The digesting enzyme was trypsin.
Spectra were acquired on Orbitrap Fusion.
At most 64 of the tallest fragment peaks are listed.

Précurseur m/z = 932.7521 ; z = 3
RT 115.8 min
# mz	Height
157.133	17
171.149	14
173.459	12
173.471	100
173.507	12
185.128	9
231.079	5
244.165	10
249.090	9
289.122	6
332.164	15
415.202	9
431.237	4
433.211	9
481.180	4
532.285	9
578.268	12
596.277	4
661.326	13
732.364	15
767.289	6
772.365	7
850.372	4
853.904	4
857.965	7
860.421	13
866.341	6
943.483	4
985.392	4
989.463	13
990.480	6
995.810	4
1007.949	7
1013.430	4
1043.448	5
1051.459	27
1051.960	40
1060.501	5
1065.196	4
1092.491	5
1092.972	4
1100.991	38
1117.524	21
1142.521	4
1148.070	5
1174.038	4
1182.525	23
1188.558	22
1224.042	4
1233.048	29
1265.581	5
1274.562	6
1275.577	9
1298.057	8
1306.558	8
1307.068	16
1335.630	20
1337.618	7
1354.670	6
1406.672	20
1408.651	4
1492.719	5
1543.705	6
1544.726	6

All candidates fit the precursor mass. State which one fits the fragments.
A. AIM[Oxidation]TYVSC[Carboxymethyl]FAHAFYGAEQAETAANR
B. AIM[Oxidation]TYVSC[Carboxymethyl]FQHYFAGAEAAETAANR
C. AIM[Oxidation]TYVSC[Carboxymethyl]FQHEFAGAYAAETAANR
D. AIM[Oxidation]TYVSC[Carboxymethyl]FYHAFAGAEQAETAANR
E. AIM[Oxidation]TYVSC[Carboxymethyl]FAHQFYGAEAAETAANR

The answer is AIM[Oxidation]TYVSC[Carboxymethyl]FYHAFAGAEQAETAANR, option D. Per candidate, the matched b and y ions number 19 for A, 16 for B, 15 for C, 24 for D and 16 for E.

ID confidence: 99%
Annotated peaks: 157.13 a2 | 185.13 b2 | 231.08 int M[Oxidation]T-H2O | 249.09 int M[Oxidation]T | 332.16 b3 | 415.20 b4-H2O | 431.24 y4 | 433.21 b4 | 532.29 y5 | 578.27 b5-H2O | 596.28 b5 | 661.33 y6 | 732.36 y7 | 772.37 y15^2 | 853.90 y16^2 | 860.42 y8 | 989.46 y9 | 1007.95 y18^2 | 1051.46 y19^2 | 1051.96 y19^2 isotope | 1060.50 y10 | 1092.49 y20-NH3^2 | 1100.99 y20^2 | 1117.52 y11 | 1182.53 y21^2 | 1188.56 y12 | 1224.04 y22-H2O^2 | 1233.05 y22^2 | 1274.56 y23-CH4SO^2 | 1298.06 y23-NH3^2 | 1306.56 y23^2 | 1307.07 y23^2 isotope | 1335.63 y13 | 1406.67 y14 | 1543.71 y15